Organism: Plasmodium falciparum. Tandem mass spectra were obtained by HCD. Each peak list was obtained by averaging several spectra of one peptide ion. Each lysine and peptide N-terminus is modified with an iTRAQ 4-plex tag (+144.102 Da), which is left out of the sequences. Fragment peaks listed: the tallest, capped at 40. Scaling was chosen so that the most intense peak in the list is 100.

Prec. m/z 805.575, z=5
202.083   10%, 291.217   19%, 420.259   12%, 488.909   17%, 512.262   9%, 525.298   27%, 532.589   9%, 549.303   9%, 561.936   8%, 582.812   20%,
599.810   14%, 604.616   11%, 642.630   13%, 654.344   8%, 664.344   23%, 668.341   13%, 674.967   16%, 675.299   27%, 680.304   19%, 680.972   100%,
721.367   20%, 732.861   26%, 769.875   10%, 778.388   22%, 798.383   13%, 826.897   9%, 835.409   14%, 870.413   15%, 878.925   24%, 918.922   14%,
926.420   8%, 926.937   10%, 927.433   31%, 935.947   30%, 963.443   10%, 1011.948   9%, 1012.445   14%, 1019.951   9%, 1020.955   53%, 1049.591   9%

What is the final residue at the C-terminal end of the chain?
The residue is lysine (K).

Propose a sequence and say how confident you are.
#1 THEGNNEKHEMSENDINSNNNYDNNKEEK (confidence 0.99)

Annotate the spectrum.
| m/z | ion |
|---|---|
| 680.972 | b15+++ |
| 1020.955 | b15++ |
| 927.433 | y13-NH3++ |
| 935.947 | y13++ |
| 525.298 | y6++ |
| 732.861 | b10++ |
| 878.925 | y12++ |
| 664.344 | y8++ |
| 778.388 | y10++ |
| 582.812 | y7++ |
| 721.367 | y9++ |
| 291.217 | y1 |
| 488.909 | b10+++ |
| 870.413 | y12-NH3++ |
| 599.810 | b8++ |
| 1012.445 | b15-NH3++ |
| 835.409 | y11++ |
| 798.383 | b11++ |
| 642.630 | b14+++ |
| 668.341 | b9++ |
| 420.259 | y2 |
| 604.616 | b13+++ |
| 963.443 | b14++ |
| 926.937 | y13-H2O++ |
| 202.083 | int. NS |
| 769.875 | y10-NH3++ |
| 549.303 | y3 |
| 1049.591 | y6 |
| 826.897 | y11-NH3++ |
| 1011.948 | b15-H2O++ |
| 512.262 | b3 |
| 532.589 | b11+++ |
| 926.420 | b7 |